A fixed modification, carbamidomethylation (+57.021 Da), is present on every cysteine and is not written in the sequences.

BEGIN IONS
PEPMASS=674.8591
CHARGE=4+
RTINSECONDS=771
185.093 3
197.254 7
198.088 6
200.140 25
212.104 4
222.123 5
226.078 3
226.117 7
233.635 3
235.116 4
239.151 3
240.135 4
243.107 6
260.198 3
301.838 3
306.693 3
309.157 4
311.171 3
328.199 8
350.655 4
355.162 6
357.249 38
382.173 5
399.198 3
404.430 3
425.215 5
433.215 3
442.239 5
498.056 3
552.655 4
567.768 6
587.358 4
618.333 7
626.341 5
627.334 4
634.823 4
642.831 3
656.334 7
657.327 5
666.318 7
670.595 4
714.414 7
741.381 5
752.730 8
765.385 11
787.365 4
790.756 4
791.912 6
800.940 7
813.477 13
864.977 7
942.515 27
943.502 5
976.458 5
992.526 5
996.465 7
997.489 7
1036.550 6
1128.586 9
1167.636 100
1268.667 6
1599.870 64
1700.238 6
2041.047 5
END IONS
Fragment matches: {"y(2)": 260.198, "y(3)": 357.249, "y(6)": 714.414, "y(7)": 813.477, "y(8)": 942.515, "y(10)": 1167.636, "y(11)": 1268.667, "y(14)": 1599.870, "y(17)^2+": 992.526, "b(2)": 200.140, "b(3)": 328.199, "b(4)": 442.239, "b(14)^2+": 765.385, "y(11)-17^2+": 626.341, "y(14)-17^2+": 791.912, "b(3)-17": 311.171, "b(4)-17": 425.215, "parent-17^4+": 670.595, "internal-PS": 185.093, "internal-NP": 212.104, "internal-PQ": 226.117, "internal-QN": 243.107, "internal-PQE": 355.162, "internal-PSSQQK": 656.334}
Peptide candidates: {"AKQNPSSQQKPPHTPQEVQTQPLK": "99%"}
PTMs: none; Chemical formula: C116H190N36O38; Explained intensity: 65%; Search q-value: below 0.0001; Protein: ASTRA-associated protein 1 (SMACR_03744, A0A8S8ZIL0); Location: 320-343; Organism: Sordaria macrospora; Order not fixed by the main ion series: A1-K2, P5-S7, Q8-K10, P11-H13, P15-Q16, Q19-Q21, L23-K24

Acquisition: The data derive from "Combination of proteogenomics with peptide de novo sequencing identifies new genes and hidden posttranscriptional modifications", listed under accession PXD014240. This one is from Sordaria macrospora. Experimental condition: strain: R19027 (wild type); genotype: wild type; genome: PRJNA391581; material: mycelium; time: 7 days; medium: BMM liquid medium; method: trypsin digestion, pH 8. Proteins were subjected to digestion with trypsin.